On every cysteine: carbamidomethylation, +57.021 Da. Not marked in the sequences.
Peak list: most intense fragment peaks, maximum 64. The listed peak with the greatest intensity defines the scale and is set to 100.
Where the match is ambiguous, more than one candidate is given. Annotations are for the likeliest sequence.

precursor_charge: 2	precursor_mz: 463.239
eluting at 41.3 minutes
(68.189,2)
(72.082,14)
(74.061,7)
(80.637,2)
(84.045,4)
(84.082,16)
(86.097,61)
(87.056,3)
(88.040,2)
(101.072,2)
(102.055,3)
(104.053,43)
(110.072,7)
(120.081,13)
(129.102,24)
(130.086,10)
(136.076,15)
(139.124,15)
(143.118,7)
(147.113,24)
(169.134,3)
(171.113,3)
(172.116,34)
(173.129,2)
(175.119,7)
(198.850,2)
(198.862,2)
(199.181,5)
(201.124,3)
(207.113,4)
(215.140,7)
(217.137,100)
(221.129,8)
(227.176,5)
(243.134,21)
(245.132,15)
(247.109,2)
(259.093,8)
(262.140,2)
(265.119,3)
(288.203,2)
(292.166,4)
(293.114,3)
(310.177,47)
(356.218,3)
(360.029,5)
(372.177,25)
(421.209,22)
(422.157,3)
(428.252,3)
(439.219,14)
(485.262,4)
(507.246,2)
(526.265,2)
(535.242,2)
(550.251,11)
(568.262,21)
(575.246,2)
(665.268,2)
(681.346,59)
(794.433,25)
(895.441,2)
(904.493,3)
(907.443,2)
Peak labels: y1+ = 147.11, y2+ = 310.18, y3+ = 439.22, y4+ = 568.26, y5+ = 681.35, y6+ = 794.43, b2+ = 245.13, y1-H2O+ = 129.10, y1-NH3+ = 130.09, y2-H2O+ = 292.17, y3-H2O+ = 421.21, y4-H2O+ = 550.25, a2+ = 217.14, internal-LL-CO = 199.18, internal-LE-CO = 215.14, internal-LL = 227.18, internal-LE = 243.13, internal-EE = 259.09, internal-EY-CO = 265.12, internal-EY = 293.11, internal-LLE = 356.22, internal-LEE = 372.18, internal-EEY = 422.16, internal-LLEE = 485.26, internal-LEEY = 535.24, Imm-E-H2O = 84.05, Imm-K-NH3 = 84.08, Imm-L/I = 86.10, Imm-E = 102.06, Imm-M = 104.05, Imm-Y = 136.08
First choice: MLLEEYK 0.99
Mods: none
Matched intensity: 78%
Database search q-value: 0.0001
Protein: Peptide chain release factor 2 (prfB, A0AAE6ITZ0)
Precursor neutral mass: 924.463 Da
Residues the ladder does not order: none

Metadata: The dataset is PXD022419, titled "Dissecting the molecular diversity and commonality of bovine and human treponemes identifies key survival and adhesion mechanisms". Conditions of this sample: organism: Treponema phagedenis; material: cell pellet. enzyme=trypsin. Instrument: Q Exactive.